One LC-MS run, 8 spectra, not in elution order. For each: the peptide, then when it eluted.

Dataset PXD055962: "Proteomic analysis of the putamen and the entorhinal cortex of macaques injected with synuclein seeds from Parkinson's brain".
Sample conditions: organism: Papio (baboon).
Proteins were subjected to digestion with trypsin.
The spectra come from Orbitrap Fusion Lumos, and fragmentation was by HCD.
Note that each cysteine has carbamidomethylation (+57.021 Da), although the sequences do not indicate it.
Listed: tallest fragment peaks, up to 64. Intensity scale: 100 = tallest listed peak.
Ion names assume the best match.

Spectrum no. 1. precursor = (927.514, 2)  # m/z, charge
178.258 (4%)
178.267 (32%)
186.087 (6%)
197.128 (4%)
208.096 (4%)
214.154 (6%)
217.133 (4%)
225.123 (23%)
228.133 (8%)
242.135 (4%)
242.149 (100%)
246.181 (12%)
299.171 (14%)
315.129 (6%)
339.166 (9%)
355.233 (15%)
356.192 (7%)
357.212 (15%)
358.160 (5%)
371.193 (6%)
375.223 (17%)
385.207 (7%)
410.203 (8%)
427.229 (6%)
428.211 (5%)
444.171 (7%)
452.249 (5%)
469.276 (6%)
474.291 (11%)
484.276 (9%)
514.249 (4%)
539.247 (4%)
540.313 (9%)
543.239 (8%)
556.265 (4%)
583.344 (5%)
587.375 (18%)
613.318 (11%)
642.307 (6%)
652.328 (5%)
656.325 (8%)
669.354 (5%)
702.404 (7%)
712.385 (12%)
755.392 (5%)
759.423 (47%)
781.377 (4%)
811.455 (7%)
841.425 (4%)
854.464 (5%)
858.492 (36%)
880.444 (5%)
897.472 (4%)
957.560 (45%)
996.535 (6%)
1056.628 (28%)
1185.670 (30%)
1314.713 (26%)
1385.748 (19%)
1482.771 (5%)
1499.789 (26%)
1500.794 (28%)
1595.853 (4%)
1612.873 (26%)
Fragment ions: {"internal-NA": 186.087, "a2": 214.154, "b2-NH3": 225.123, "internal-IN": 228.133, "b2": 242.149, "y2": 246.181, "internal-INA": 299.171, "internal-NAE": 315.129, "b3": 355.233, "internal-QIN": 356.192, "y3-H2O": 357.212, "internal-EEV": 358.160, "internal-VVGD": 371.193, "y3": 375.223, "internal-VGDL": 385.207, "internal-QINA": 427.229, "internal-INAE": 428.211, "internal-NAEE": 444.171, "b4-NH3": 452.249, "b4": 469.276, "y4": 474.291, "b5": 540.313, "y5": 587.375, "b6-NH3": 652.328, "b6": 669.354, "y6": 702.404, "y7": 759.423, "b7-NH3": 781.377, "y8": 858.492, "b8-NH3": 880.444, "b8": 897.472, "y9": 957.560, "b9": 996.535, "y10": 1056.628, "y11": 1185.670, "y12": 1314.713, "y13": 1385.748, "y14-NH3": 1482.771, "y14": 1499.789, "y14 isotope": 1500.794, "y15-NH3": 1595.853, "y15": 1612.873}
Match: IQINAEEVVVGDLVEVK, probability 0.99
Eluted at 74.5 min

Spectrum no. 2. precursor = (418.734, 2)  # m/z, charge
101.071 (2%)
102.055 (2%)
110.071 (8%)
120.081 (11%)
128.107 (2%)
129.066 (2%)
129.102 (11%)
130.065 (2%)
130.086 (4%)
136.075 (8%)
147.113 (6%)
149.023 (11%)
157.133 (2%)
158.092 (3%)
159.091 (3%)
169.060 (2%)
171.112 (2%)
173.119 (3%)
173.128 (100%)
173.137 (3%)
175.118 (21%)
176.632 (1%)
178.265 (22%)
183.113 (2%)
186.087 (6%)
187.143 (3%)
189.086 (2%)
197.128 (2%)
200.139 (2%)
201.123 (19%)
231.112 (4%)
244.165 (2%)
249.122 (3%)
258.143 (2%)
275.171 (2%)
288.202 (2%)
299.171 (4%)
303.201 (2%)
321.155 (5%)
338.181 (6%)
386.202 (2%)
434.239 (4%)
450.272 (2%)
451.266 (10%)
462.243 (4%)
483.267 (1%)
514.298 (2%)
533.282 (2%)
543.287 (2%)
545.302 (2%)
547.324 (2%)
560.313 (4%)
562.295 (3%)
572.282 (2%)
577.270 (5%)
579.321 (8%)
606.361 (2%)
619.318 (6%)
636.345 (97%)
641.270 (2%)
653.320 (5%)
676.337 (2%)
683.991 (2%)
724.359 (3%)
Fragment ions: {"imm Q": 101.071, "imm Y": 136.075, "y1-NH3": 158.092, "internal-LG": 171.112, "a2": 173.128, "y1": 175.118, "b2-H2O": 183.113, "internal-GQ": 186.087, "b2": 201.123, "b3": 258.143, "internal-LGQ": 299.171, "y2-NH3": 321.155, "y2": 338.181, "b4": 386.202, "y3-NH3": 434.239, "y3": 451.266, "y4-NH3": 562.295, "y4": 579.321, "y5-NH3": 619.318, "y5": 636.345}
Match: SLGQIYR, probability 0.98
Eluted at 31.3 min

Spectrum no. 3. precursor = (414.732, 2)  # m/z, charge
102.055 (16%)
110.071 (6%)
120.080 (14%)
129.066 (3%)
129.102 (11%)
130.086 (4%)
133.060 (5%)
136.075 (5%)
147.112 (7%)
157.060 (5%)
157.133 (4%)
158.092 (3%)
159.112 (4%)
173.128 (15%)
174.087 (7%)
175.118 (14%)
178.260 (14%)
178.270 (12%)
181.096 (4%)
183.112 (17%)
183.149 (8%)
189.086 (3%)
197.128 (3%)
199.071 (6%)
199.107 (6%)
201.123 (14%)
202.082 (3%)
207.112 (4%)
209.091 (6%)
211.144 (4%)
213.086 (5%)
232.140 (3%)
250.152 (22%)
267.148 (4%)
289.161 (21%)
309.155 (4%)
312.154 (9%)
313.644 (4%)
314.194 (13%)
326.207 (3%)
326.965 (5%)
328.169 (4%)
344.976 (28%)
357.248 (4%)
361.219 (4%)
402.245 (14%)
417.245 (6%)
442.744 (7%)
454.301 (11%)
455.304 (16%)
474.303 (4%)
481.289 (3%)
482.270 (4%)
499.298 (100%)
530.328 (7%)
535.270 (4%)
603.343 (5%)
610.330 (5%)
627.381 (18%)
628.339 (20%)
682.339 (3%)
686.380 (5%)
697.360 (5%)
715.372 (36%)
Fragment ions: {"imm E": 102.055, "y1-NH3": 158.092, "a2": 173.128, "y1": 175.118, "b2-H2O": 183.112, "internal-PL-CO": 183.149, "b2": 201.123, "internal-PL": 211.144, "y2": 232.140, "y5++": 250.152, "y3": 289.161, "b3-H2O": 312.154, "y4": 402.245, "y5-NH3": 482.270, "y5": 499.298, "y6-H2O": 610.330, "y6": 628.339, "y7-H2O": 697.360, "y7": 715.372}
Match: LSEPLGGR, probability 0.99
Eluted at 27.6 min

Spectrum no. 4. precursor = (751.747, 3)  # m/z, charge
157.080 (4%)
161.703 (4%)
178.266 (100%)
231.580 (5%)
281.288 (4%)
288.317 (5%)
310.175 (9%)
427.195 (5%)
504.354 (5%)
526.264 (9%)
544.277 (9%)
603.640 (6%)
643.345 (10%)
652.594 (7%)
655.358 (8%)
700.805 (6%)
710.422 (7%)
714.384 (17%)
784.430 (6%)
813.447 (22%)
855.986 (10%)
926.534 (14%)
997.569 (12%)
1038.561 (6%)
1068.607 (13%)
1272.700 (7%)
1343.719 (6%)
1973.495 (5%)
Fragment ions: {"y2": 310.175, "b4-H2O": 427.195, "b5-H2O": 526.264, "b5": 544.277, "y5": 643.345, "y6": 714.384, "y7": 813.447, "y8": 926.534, "y9": 997.569, "b11": 1038.561, "y10": 1068.607, "y12": 1272.700, "y13": 1343.719}
Match: EAPFVPVGLAGFAAIVAYGLYK, probability 0.99
Eluted at 106.4 min

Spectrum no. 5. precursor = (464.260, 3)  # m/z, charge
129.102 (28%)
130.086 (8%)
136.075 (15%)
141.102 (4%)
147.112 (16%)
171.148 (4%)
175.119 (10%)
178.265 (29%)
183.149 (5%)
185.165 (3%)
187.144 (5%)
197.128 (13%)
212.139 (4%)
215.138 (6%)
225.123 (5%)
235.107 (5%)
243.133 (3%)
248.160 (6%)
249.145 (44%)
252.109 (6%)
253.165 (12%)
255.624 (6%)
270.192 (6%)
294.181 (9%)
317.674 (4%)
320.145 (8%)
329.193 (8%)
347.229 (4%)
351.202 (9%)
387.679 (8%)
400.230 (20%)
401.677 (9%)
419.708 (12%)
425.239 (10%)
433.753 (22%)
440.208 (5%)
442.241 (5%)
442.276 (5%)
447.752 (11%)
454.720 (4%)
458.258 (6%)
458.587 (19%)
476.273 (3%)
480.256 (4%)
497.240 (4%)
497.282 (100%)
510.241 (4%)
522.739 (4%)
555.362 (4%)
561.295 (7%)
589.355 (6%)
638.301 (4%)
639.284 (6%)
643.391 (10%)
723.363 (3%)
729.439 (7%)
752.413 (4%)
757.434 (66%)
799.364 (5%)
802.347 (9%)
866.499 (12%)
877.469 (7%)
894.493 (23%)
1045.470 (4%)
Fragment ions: {"imm Y": 136.075, "y1": 175.119, "y5++": 249.145, "internal-NH": 252.109, "b2-NH3": 253.165, "b2": 270.192, "y6++": 317.674, "y3": 329.193, "y4": 400.230, "b7++": 447.752, "prec-H2O+++": 458.258, "prec-NH3+++": 458.587, "y5-NH3": 480.256, "y5": 497.282, "y10++": 561.295, "b5": 643.391, "a6": 729.439, "b6": 757.434, "a7": 866.499, "b7-NH3": 877.469, "b7": 894.493}
Match: LRPLYNHPAGPR, probability 0.99
Eluted at 23.8 min

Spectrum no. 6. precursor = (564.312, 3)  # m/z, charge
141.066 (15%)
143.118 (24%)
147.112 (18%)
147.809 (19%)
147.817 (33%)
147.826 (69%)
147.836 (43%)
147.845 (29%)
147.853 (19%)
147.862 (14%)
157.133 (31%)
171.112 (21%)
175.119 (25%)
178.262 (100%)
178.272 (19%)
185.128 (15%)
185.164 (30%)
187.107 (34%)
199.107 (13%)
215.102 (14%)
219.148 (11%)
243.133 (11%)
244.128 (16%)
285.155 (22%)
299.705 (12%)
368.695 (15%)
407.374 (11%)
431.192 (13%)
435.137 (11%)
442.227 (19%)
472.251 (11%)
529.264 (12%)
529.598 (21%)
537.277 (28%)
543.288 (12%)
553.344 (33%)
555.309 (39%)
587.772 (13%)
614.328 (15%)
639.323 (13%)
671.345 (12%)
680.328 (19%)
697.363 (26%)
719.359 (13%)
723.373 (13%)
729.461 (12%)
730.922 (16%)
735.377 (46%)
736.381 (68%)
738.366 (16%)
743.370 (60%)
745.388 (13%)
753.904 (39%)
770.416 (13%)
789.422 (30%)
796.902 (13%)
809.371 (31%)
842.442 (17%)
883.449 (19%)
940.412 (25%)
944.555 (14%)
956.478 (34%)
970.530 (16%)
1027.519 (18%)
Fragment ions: {"a2": 157.133, "y1": 175.119, "b2": 185.128, "y4": 472.251, "y5": 543.288, "y6": 671.345, "y13++": 697.363, "y14-NH3++": 745.388, "y14++": 753.904, "y7": 770.416, "y15++": 789.422, "y9": 970.530}
Match: LALSQAHSLVQAEAPR, probability 0.99
Apparently also in the isolation window: VANVELYYR, 2+, precursor 563.80. Ions: b2 171.112, b3 285.155, y4 614.328, y5 743.370, y6 842.442, y7 956.478, y8 1027.519
Eluted at 43.3 min

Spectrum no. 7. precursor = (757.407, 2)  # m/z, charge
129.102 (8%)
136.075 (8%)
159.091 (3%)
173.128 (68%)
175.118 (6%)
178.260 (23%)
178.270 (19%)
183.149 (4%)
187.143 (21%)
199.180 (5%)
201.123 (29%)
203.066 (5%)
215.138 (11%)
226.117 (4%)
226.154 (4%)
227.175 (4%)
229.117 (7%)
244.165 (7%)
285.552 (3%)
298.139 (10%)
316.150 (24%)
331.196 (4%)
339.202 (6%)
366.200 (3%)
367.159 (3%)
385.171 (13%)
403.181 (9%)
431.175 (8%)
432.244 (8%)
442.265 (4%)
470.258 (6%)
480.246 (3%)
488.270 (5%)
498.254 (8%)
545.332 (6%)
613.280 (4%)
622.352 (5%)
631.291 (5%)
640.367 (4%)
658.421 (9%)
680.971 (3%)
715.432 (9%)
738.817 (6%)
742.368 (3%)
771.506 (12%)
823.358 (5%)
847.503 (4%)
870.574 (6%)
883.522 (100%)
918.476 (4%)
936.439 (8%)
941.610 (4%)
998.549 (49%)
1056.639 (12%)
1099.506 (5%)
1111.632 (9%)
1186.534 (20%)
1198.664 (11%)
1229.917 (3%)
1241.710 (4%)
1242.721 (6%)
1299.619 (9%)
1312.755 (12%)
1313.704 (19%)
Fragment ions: {"y1-H2O": 129.102, "a2": 173.128, "internal-LL-CO": 199.180, "b2": 201.123, "internal-DS": 203.066, "internal-PAG": 226.117, "y2-H2O": 226.154, "internal-LL": 227.175, "internal-LD": 229.117, "y2": 244.165, "b3-H2O": 298.139, "b3": 316.150, "y3": 331.196, "internal-PAGL": 339.202, "b4-H2O": 385.171, "b4": 403.181, "internal-DSLD": 431.175, "y4": 432.244, "y9++": 442.265, "b5-H2O": 498.254, "y5": 545.332, "b6-H2O": 613.280, "b6": 631.291, "y7": 715.432, "y9": 883.522, "y10": 998.549, "y11": 1111.632, "y12": 1198.664}
Match: SLDSLDPAGLLTSPK, probability 0.99
Apparently also in the isolation window: TIISYIDEQFER, 2+, precursor 757.38. Ions: y1 175.118, b2 215.138, y6 823.358, y7 936.439, y8 1099.506, y9 1186.534, y10 1299.619
Eluted at 69.3 min

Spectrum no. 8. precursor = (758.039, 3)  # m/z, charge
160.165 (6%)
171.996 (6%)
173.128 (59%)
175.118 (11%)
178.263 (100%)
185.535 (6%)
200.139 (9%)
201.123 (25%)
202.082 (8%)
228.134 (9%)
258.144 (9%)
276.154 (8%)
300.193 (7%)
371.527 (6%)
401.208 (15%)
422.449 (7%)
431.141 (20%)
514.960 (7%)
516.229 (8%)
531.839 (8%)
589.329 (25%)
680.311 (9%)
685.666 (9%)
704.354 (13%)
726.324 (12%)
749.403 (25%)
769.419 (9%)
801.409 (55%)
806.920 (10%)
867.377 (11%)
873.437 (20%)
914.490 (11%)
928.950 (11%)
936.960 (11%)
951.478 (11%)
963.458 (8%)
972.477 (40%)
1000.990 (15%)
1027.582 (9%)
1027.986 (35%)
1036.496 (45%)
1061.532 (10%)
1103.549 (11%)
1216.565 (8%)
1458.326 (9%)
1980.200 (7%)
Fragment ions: {"a2": 173.128, "y1": 175.118, "internal-VQ-CO": 200.139, "b2": 201.123, "internal-VQ": 228.134, "y7++": 401.208, "internal-EDDA": 431.141, "y5": 589.329, "y6": 704.354, "y13++": 749.403, "y7": 801.409, "y14++": 806.920, "y8": 914.490, "y16++": 928.950, "y17-H2O++": 963.458, "y17++": 972.477, "y9": 1027.582, "y18-NH3++": 1027.986, "y18++": 1036.496}
Match: TVQSEDDARQDIIPDVEVSR, probability 0.99
Eluted at 49.5 min